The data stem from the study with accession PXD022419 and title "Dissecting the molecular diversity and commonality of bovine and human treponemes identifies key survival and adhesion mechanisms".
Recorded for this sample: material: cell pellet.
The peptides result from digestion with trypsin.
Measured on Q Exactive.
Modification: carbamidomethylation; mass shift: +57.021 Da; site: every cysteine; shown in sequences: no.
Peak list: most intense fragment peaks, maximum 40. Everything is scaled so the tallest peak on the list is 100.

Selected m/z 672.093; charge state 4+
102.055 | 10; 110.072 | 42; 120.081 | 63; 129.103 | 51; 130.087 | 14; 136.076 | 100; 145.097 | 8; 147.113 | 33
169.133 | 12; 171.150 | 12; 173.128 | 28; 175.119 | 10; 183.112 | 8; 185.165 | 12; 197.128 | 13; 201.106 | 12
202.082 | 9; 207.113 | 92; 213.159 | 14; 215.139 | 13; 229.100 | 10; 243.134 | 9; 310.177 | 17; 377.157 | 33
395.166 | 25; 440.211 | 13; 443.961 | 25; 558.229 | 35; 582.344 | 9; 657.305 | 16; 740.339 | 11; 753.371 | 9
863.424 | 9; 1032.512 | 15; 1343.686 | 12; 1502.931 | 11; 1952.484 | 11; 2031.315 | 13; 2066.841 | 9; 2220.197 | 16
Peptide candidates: {"HEQYVTASINSLYELALAEKDYK": 0.90}
Chemical formula: C121H185N29O40
Share of listed intensity explained: 46%
Marked peaks: 102.055 imm. E | 110.072 imm. H | 129.103 y1-H2O | 130.087 y1-NH3 | 136.076 imm. Y | 147.113 y1 | 310.177 y2 | 377.157 b3-H2O | 395.166 b3 | 558.229 b4 | 657.305 b5 | 740.339 b6-H2O | 753.371 y6